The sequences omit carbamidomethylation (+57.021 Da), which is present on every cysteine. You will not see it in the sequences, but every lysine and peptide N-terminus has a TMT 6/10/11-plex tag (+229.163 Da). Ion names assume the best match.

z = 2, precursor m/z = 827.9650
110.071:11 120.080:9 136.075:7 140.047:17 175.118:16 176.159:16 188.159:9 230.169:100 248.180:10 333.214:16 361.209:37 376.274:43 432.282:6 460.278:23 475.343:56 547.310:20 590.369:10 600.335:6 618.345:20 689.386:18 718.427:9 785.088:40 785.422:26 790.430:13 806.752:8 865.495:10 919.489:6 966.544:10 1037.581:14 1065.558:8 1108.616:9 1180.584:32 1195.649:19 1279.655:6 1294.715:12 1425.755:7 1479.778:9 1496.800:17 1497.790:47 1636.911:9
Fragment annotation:
376.274,y1
475.343,y2
590.369,y3
718.427,y4
865.495,y5
966.544,y6
1037.581,y7
1108.616,y8
1195.649,y9
1294.715,y10
361.209,b1
460.278,b2
547.310,b3
618.345,b4
689.386,b5
790.430,b6
1065.558,b8
1180.584,b9
1279.655,b10
600.335,b4-H2O
919.489,b7-H2O
333.214,a1
432.282,a2
120.080,imm(F)
230.169,cleaved tag
Best hit: MVSAATFQDVK
Confidence in the match: 99%
Also possible: n/a
Intensity explained: 67%
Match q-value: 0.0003
Source protein: ADF-H domain-containing protein (NEMVEDRAFT_v1g236923, A7S4X7)
Observed mass: 1653.915 Da
Order not fixed by the main ion series: none

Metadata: Sample source (organism): Nematostella vectensis. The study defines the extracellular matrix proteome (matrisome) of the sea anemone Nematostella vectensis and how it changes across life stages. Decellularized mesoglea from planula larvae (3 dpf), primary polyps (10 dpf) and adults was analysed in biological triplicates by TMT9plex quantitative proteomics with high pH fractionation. Sample conditions: material: decellularized mesoglea (extracellular matrix). Digested with trypsin. Run on Q Exactive.